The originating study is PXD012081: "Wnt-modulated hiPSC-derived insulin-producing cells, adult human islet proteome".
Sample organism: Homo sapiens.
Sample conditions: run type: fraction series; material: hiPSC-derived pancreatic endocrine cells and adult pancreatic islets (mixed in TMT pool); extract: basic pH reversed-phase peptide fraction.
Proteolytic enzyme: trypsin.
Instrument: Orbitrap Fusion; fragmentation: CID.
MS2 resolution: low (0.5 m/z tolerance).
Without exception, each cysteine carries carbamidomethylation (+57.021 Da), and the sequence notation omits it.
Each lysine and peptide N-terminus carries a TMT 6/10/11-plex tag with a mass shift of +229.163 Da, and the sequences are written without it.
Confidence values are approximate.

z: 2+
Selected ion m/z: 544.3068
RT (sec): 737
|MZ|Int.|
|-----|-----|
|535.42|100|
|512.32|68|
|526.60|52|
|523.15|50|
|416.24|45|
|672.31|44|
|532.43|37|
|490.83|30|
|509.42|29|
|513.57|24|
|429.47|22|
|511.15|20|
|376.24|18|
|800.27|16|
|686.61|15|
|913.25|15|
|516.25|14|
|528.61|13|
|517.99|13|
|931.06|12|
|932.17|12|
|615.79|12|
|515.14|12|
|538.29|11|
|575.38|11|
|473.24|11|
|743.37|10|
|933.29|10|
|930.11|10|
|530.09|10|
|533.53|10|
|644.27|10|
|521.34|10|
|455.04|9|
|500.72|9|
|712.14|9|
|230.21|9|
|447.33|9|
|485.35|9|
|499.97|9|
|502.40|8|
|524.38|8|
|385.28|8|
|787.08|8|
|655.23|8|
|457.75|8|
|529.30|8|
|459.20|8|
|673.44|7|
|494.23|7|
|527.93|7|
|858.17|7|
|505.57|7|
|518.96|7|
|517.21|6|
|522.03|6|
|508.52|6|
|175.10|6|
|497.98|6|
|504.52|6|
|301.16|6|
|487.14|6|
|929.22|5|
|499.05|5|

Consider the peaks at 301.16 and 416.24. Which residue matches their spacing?
The peaks are 115.08 apart, matching aspartate (D) with residue mass 115.03.

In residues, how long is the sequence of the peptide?
9 residues long.

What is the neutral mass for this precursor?
The value is 1086.599 Da, the product of (m/z − 1.00728) and 2.

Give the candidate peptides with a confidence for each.
ADQAAGGLR [near certain]

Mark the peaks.
y1 (175.10); b1 (301.16); y4-NH3 or y8-H2O^2 (385.28); b2 (416.24); y5 (473.24); a3 (516.25); precursor-H2O^2 (535.42); y7-NH3 (655.23); y7 (672.31); y7 M+1 (673.44); b6 (743.37); b7 (800.27)